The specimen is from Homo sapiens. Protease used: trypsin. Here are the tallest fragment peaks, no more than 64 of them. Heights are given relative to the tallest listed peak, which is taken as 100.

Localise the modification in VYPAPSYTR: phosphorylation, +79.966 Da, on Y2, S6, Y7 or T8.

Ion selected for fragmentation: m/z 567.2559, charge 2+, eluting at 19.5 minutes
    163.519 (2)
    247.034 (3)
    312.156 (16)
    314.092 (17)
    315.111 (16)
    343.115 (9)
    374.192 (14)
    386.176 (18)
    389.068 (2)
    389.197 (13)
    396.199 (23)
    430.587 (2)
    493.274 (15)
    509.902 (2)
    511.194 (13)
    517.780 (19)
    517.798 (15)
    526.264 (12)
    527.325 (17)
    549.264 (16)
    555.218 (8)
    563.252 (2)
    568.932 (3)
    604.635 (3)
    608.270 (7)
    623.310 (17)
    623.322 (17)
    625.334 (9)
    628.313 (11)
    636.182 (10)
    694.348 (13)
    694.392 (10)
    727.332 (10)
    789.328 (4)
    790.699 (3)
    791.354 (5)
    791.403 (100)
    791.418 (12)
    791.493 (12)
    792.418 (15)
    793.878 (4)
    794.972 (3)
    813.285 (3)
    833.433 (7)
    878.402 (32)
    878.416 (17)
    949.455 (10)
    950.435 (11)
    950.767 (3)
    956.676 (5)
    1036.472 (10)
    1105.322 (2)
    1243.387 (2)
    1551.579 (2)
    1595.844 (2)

The site turns out to be Y2: VY[Phospho]PAPSYTR. The observation of y7(2+) at 396.199, y5 at 623.310 and y7 at 791.403 is consistent with Y2 and inconsistent with S6. The assignment to Y2 agrees with y7(2+) at 396.199, y5 at 623.310 and y7 at 791.403, while the assignment to Y7 does not. The signal assigned to y7(2+) at 396.199, y5 at 623.310 and y7 at 791.403 is compatible with Y2 and not with T8.

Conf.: near certain, 99%
Matched peaks: 526.26: y4 | 623.31: y5 | 312.16: y5(2+) | 694.35: y6 | 791.40: y7 | 396.20: y7(2+) | 511.19: b4 | 315.11: a2